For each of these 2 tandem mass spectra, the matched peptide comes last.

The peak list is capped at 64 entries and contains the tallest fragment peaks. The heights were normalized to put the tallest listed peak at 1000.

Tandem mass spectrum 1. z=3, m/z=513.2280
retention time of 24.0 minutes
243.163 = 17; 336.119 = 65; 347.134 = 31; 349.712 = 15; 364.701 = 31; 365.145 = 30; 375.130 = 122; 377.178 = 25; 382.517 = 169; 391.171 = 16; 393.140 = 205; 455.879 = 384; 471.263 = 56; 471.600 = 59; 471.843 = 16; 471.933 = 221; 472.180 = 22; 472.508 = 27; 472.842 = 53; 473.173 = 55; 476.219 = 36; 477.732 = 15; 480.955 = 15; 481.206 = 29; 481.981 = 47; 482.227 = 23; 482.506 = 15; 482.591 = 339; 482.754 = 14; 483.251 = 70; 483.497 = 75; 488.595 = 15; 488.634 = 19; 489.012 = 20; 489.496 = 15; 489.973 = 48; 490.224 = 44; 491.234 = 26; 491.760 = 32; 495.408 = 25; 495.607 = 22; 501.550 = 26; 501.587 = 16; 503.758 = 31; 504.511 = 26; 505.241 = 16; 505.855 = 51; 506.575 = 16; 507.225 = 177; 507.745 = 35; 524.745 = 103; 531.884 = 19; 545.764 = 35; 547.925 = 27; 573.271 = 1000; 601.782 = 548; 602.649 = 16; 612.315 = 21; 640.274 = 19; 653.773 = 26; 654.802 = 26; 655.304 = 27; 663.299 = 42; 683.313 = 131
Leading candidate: GDYGPPGREM(ox)DTAR
Chance of being right: 90%
Peaks accounted for: 336.119 (b3); 365.145 (a4); 375.130 (b4-H2O); 393.140 (b4); 455.879 (y12³⁺); 472.180 (b5-H2O); 476.219 (y8²⁺); 507.225 (parent-H2O³⁺); 524.745 (y9²⁺); 573.271 (y10²⁺); 601.782 (y11²⁺); 683.313 (y12²⁺)

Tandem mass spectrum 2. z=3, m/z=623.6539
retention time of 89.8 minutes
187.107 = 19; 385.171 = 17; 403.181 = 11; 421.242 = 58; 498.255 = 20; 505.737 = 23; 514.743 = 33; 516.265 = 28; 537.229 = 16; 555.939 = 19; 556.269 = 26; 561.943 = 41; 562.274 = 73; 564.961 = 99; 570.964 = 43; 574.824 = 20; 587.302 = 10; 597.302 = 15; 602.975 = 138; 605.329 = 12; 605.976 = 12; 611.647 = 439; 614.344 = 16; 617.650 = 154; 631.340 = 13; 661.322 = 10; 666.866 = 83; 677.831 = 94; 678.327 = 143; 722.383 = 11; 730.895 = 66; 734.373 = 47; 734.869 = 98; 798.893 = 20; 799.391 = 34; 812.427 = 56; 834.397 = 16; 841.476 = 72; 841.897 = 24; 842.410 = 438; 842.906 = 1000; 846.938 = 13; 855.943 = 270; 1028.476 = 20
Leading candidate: GTSYQSPHGIPIDLLDR
Chance of being right: 90%
Peaks accounted for: 421.242 (y7²⁺); 505.737 (b10-H2O²⁺); 514.743 (b10²⁺); 537.229 (b5); 570.964 (y15³⁺); 574.824 (y10²⁺); 614.344 (y11-H2O²⁺); 617.650 (parent-H2O³⁺); 631.340 (y5); 666.866 (y12²⁺); 722.383 (y13-NH3²⁺); 730.895 (y13²⁺); 812.427 (y14²⁺); 841.476 (y7); 846.938 (y15-H2O²⁺); 855.943 (y15²⁺); 1028.476 (b10)

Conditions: The sample under study is from Mus musculus. Endogenous BAF complex was immunoprecipitated with an anti-Arid1a antibody from mouse embryonic stem cell nuclear extracts and cross-linked on beads with the MS-cleavable cross-linker DSSO to map protein interaction surfaces. Several independent cross-linking experiments were analysed, revealing cross-links among co-purifying Thrap3, Bclaf1 and Erh. Sample conditions: strain: mouse embryonic stem cells; material: nuclear extract; treatment: DSSO cross-linking; extract: anti-ARID1A immunoprecipitation, high-pH reversed-phase fractionated. The proteins were cleaved with trypsin. Recorded with CID fragmentation (instrument: Orbitrap Fusion Lumos).